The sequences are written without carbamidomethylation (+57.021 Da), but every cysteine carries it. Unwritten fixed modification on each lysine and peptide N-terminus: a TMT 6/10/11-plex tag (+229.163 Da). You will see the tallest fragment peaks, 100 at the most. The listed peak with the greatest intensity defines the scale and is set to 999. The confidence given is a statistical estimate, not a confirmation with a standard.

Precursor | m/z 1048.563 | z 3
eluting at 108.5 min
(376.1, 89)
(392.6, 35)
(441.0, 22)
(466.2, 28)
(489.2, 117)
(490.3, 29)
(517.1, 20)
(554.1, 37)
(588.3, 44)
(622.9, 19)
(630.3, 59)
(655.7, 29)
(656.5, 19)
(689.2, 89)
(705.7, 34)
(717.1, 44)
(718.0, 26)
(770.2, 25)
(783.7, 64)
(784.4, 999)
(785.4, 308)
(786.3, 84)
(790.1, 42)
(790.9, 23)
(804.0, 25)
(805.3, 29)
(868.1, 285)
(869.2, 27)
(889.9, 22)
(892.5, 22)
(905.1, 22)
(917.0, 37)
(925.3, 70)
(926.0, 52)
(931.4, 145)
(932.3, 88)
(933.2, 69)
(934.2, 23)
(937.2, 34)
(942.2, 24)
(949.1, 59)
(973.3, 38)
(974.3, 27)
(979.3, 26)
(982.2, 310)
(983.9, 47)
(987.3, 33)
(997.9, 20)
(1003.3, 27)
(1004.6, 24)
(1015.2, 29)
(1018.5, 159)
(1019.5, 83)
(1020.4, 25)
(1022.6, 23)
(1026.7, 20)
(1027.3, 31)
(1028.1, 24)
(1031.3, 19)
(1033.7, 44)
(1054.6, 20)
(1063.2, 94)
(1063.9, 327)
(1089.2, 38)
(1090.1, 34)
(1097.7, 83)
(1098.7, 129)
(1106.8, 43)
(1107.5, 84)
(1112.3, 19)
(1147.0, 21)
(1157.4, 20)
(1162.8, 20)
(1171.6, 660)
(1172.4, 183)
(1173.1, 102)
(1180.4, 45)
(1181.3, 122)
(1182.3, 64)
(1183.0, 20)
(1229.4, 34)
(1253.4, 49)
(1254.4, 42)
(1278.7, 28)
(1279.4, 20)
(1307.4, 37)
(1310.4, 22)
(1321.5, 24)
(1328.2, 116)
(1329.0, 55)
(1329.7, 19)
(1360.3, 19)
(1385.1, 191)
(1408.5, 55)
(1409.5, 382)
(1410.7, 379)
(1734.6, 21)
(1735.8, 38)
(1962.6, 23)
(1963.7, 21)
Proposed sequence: MGVISDGNSYGVPDDLLYSFPVVIK
Match confidence: almost certain, 99%
Theoretical neutral mass: 3142.6666 Da
Share of listed intensity explained: 62%
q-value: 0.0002
Taxon: Mus musculus
Measured neutral mass: 3142.667 Da
Order not fixed by the main ion series: M1-V3, S5-N8, P13-L16, P21-V22
Ions assigned:
376.1 → y1
489.2 → y2
588.3 → y3
784.4 → y5
392.6 → y5^2
931.4 → y6
466.2 → y6^2
1018.5 → y7
868.1 → y13^2
1027.3 → y16^2
517.1 → b3
630.3 → b4
1003.3 → b8
1253.4 → b10
1310.4 → b11
1409.5 → b12
925.3 → b16^2
982.2 → b17^2
1063.9 → b18^2
1107.5 → b19^2
1180.4 → b20^2
1278.7 → b22^2
1328.2 → b23^2
1385.1 → b24^2
1171.6 → b20-18^2
689.2 → a5
490.3 → y2 isotope
785.4 → y5 isotope
932.3 → y6 isotope
1019.5 → y7 isotope
1254.4 → b10 isotope

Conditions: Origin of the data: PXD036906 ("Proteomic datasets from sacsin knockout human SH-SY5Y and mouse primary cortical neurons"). Sampled organism(s): Mus musculus. The peptides result from digestion with trypsin. The fragments were produced by CID. The fragment scans are low resolution (about ±0.5 m/z).